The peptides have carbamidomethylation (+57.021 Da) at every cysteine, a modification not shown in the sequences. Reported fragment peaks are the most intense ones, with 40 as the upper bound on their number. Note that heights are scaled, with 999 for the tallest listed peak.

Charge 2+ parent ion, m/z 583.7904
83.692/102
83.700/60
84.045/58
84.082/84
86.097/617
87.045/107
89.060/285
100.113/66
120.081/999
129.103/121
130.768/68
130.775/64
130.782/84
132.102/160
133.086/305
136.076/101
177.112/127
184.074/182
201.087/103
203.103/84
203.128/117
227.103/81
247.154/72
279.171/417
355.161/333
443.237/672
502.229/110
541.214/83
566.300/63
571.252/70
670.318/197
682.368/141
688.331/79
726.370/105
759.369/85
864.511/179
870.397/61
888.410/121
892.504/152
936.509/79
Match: PEQFSVAEFL - firm, 99%
Calculated mass: 1165.5655 Da
Bond coverage: 7 of 9
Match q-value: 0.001
Protein match: Arf-GAP with SH3 domain, ANK repeat and PH domain-containing protein 3 (ASAP3, Q8TDY4)
Residues: 2-11
Measured neutral mass: 1165.566 Da
Ion assignments:
84.045  imm. E-H2O
86.097  imm. L/I
120.081  imm. F
132.102  y1
201.087  int AE
227.103  b2
279.171  y2
355.161  b3
502.229  b4
571.252  b5-H2O
670.318  b6-H2O
688.331  b6
759.369  b7
870.397  b8-H2O
888.410  b8

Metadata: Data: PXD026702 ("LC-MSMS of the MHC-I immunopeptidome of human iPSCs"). This one is from Homo sapiens. The analysis was done without digesting the sample with a protease. Spectrometer: Q Exactive HF.